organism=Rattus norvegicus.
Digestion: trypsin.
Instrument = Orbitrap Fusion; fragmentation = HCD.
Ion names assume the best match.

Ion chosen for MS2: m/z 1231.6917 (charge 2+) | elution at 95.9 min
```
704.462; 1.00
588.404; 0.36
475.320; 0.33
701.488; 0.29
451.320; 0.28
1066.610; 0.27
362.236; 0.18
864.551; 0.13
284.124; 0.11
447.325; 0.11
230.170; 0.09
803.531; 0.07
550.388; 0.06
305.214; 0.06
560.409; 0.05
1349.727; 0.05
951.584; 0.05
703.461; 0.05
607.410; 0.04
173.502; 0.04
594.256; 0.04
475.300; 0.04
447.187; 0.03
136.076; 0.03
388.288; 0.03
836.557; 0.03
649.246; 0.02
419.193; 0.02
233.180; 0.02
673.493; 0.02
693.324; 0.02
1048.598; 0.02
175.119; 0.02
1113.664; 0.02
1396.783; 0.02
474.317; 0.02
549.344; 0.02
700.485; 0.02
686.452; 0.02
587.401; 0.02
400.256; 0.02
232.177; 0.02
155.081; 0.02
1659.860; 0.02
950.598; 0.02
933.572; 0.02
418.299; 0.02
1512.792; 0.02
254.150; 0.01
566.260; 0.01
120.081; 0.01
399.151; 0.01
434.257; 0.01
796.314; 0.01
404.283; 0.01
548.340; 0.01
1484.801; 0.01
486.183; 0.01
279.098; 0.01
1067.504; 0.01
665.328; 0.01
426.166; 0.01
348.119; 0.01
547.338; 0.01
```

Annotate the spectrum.
451.32: y1 +K[TMTpro]
550.39: y2 +V
607.41: y3 +G
704.46: y4 +P
803.53: y5 +V
950.60: y6 +F
1113.66: y7 +Y
1396.78: y10 +PAD
362.24: b1 +[TMTpro]-G
475.32: b2 +I
588.40: b3 +I
701.49: b4 +L
864.55: b5 +Y
951.58: b6 +S
1066.61: b7 +D
1349.73: b10 +PAD
1512.79: b11 +Y
1659.86: b12 +F
686.45: y4-H2O
933.57: b6-H2O
1048.60: b7-H2O
447.33: a2
560.41: a3
673.49: a4
836.56: a5
1484.80: a11
155.08: internal PG
254.15: internal VPG
279.10: internal DY
284.12: internal DPA
399.15: internal DPAD
426.17: internal DYF
447.19: internal PADY
594.26: internal PADYF
693.32: internal PADYFV
120.08: F immonium
136.08: Y immonium
305.21: whole tag

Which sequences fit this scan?
1. [TMTpro]-GIILYSDPADYFVPGVK[TMTpro]: confident, 99%

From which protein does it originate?
Glutamate carboxypeptidase 2 (Folh1, P70627), residues 226 to 242.

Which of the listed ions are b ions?
b1, b2, b3, b4, b5, b6, b7, b10, b11 and b12.